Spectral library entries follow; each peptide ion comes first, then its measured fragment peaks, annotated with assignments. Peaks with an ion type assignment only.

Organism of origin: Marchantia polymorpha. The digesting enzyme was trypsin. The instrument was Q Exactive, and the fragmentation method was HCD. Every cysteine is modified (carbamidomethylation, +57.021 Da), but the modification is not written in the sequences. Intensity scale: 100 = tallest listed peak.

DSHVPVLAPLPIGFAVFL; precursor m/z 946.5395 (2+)
[110.072,8] imm(H)
[120.081,100] imm(F)
[143.118,6] internal IG-CO
[169.134,7] internal VP-CO
[171.114,7] internal IG
[183.149,33] internal PL-CO
[197.128,14] internal VP
[205.099,7] internal GF
[211.144,26] internal PL
[219.114,4] internal FA
[219.149,15] internal VF-CO
[225.099,4] internal SH
[247.145,18] internal VF
[268.166,37] internal PIG
[276.135,19] internal GFA
[279.171,61] y2
[282.182,7] internal LAP
[308.196,4] internal PLP
[310.212,15] internal PVL
[318.182,9] internal IGF
[322.116,8] b3-H2O
[340.126,41] b3
[375.202,10] internal GFAV
[378.237,3] y3
[381.251,11] internal PVLA
[411.199,8] a4
[415.234,11] internal PIGF
[421.283,9] internal PLPI
[439.194,63] b4
[458.749,14] b9²⁺
[478.301,7] internal PVLAP
[486.273,23] internal PIGFA
[515.290,10] b10²⁺
[563.819,14] b11²⁺
[585.340,19] internal PIGFAV
[591.387,12] internal PVLAPL
[620.357,4] b12²⁺
[620.860,4] b12²⁺ M+1
[635.317,7] b6
[648.870,26] b13²⁺
[722.404,30] b14²⁺
[748.398,16] b7
[757.923,16] b15²⁺
[791.442,3] a8
[807.457,4] b16²⁺
[819.436,42] b8
[863.503,13] y8
[1029.576,51] b10
[1239.702,10] b12
Estimated probability: 99%

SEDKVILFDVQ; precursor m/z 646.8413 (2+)
[101.071,18] imm(Q)
[102.056,9] imm(E)
[120.081,33] imm(F)
[129.066,5] y1-H2O
[130.050,48] y1-NH3
[147.077,100] y1
[189.087,7] a2
[217.082,8] b2
[228.135,6] y2-H2O
[229.119,6] y2-NH3
[246.145,16] y2
[332.108,4] b3
[361.171,4] y3
[376.188,7] internal LFD
[460.207,5] b4
[531.279,3] a5
[559.277,16] b5
[672.358,15] b6
[785.447,4] b7
Estimated probability: 99%